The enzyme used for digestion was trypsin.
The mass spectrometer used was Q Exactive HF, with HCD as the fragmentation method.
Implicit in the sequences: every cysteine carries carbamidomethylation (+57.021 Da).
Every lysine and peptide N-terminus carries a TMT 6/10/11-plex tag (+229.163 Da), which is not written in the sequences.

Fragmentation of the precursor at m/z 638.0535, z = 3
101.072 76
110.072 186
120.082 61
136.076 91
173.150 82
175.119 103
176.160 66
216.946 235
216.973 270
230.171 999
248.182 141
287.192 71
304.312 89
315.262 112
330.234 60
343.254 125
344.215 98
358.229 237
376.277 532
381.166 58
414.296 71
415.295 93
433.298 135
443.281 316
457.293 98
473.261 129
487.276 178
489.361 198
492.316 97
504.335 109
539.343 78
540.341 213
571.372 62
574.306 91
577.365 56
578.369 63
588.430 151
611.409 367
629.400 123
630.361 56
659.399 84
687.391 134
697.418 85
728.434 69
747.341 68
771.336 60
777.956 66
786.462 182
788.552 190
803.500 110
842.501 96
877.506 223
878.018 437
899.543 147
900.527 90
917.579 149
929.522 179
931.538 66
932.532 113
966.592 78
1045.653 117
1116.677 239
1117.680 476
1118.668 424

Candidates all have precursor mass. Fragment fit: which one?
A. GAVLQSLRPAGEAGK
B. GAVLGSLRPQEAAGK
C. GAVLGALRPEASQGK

B, namely GAVLGSLRPQEAAGK. The number of matched b and y ions is 8 for A, 10 for B and 8 for C.

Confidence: confident, 99%
Annotated peaks: imm(Q) = 101.07 | tag ion = 230.17 | b1 = 287.19 | a2 = 330.23 | b2 = 358.23 | y1 = 376.28 | y2 = 433.30 | b3 = 457.29 | b8(2+) = 492.32 | y3 = 504.34 | y5-NH3 = 687.39 | y12(2+) = 728.43 | y13(2+) = 777.96 | y7 = 929.52 | b8-NH3 = 966.59